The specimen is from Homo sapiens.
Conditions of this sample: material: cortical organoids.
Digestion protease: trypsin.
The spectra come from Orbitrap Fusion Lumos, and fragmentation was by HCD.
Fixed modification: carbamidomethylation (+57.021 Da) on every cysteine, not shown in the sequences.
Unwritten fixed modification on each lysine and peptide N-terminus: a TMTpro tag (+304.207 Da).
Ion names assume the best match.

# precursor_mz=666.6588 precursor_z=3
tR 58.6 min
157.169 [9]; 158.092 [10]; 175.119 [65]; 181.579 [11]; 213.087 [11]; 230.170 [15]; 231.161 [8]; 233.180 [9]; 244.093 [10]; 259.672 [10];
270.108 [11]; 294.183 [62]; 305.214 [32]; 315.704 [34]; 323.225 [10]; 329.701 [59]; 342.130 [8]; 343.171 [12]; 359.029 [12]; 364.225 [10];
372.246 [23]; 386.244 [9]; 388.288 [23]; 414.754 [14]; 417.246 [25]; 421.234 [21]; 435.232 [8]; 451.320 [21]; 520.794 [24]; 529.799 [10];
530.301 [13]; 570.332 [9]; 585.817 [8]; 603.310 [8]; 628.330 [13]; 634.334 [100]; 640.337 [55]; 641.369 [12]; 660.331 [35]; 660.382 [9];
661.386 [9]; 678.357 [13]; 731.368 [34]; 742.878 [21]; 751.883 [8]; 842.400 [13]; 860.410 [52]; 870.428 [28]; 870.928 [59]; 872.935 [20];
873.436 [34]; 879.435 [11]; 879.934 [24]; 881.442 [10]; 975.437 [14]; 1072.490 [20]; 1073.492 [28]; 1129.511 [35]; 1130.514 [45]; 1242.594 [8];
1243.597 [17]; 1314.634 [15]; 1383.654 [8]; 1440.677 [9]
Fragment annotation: y1 at 175.12 | y3 at 417.25 | y5 at 603.31 | y6 at 660.33 | y7 at 731.37 | y8 at 860.41 | y9 at 975.44 | y10 at 1072.49 | y11 at 1129.51 | y12 at 1242.59 | b1 2+ at 231.16 | b2 2+ at 259.67 | b3 2+ at 343.17 | b5 2+ at 435.23 | y1-NH3 at 158.09 | y8-H2O at 842.40 | b3-H3PO4 2+ at 294.18 | b4-H3PO4 2+ at 329.70 | b5-H3PO4 2+ at 386.24 | b6-H3PO4 2+ at 414.75 | b8-H3PO4 2+ at 520.79 | int(GGE) at 244.09 | int(GPD) at 270.11 | int(PDE) at 342.13 | intact tag at 305.21 | y11 13C at 1130.51
Best hit: RGS[Phospho]ALGPDEAGGELER
How sure: 0.99
Mods: phosphorylation on S3
Elemental formula: C73[13C]7H134N23[15N]2O32P
Calculated mass: 1996.9540 Da
Mass error: +0.3 ppm
Backbone bonds with an ion: 13 of 15
From protein: Liprin-alpha-3 (PPFIA3, O75145)
Residues: 15-30
Order not shown by the fragments: G12-E13, L14-E15